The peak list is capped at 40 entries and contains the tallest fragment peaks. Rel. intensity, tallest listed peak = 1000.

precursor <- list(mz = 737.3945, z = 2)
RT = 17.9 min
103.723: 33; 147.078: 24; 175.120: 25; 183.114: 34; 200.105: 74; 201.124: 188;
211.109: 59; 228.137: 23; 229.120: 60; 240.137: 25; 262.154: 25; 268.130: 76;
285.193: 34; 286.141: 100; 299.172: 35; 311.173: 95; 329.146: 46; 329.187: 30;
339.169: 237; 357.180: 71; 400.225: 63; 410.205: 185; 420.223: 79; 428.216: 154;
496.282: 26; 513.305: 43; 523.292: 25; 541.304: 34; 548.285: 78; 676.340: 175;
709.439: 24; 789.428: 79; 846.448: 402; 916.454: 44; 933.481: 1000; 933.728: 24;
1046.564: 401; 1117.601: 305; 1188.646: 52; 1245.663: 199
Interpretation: EVGAAISGIQQGTSR (secure)
Mods: none
Molecular formula: C60H104N20O23
Monoisotopic mass: 1472.7583 Da
Precursor mass error: +10.9 ppm
Protein: Methyl-accepting chemotaxis protein (C3Y92_00165, A0A4P6HIY5)
Protein positions: 559-573
Precursor neutral mass: 1472.774 Da
Order not shown by the fragments: E1-V2, G12-T13
Identified fragments: [(933.481, "y9"), (846.448, "y8"), (1046.564, "y10"), (1117.601, "y11"), (339.169, "b4-18"), (1245.663, "y13"), (201.124, "a2"), (410.205, "b5-18"), (676.340, "y6"), (428.216, "b5"), (286.141, "b3"), (420.223, "y4"), (789.428, "y7"), (548.285, "y5"), (268.130, "b3-18"), (200.105, "int GAA"), (357.180, "b4"), (400.225, "a5"), (229.120, "b2"), (211.109, "b2-18"), (1188.646, "y12"), (916.454, "y9-17"), (513.305, "a6"), (299.172, "int GIQ"), (541.304, "b6"), (523.292, "b6-18"), (175.120, "y1"), (262.154, "y2"), (228.137, "int VGA")]

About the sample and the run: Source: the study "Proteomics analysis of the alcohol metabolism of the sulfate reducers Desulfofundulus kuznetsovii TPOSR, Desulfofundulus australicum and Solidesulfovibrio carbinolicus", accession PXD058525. The sample: material: cells; genotype: wild type; treatment: electron donor: ethanol; dose: 20 mM; medium: sulfate basal medium with cobalt and vitamin B12; time: mid-exponential phase. The protease here was trypsin. Fragment spectra were generated by HCD and measured on Orbitrap Exploris 480.